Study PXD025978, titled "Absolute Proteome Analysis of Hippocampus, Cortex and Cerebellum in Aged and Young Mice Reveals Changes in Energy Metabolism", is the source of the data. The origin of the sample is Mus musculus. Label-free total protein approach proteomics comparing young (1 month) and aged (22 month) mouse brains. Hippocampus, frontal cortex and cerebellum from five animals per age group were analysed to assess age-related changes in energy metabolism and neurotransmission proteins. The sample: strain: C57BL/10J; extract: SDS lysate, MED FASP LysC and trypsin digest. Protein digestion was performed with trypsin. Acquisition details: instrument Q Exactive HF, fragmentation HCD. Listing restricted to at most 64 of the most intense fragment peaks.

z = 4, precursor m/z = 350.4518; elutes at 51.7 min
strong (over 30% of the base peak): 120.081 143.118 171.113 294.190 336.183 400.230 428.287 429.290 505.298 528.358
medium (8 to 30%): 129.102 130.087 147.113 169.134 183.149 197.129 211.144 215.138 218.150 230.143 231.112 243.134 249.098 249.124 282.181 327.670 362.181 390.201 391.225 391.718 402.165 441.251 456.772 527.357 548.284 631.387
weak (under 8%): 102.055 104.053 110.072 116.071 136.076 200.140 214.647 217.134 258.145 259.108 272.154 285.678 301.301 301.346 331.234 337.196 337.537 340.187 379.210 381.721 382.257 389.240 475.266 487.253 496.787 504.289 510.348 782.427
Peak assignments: 147.113 is y1 +K; 294.190 is y4 2+ +RRQ; 400.230 is y6 2+ +PD; 456.772 is y7 2+ +L; 505.298 is y8 2+ +P; 243.134 is b2 +IE; 390.201 is b3 +F; 487.253 is b4 +P; 129.102 is y1-H2O; 130.087 is y1-NH3; 258.145 is y2-NH3; 285.678 is y4-NH3 2+; 782.427 is y6-NH3; 391.225 is y6-H2O 2+; 391.718 is y6-NH3 2+; 496.787 is y8-NH3 2+; 215.138 is a2; 102.055 is imm(E); 120.081 is imm(F)
Candidate: IEFPLPDRRQK, near certain
Calculated monoisotopic mass: 1397.7779 Da
Error: +0.1 ppm
Bonds covered: 6 of 10
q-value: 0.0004
Precursor neutral mass: 1397.778 Da
Order not shown by the fragments: I1-E2, P6-D7, R8-Q10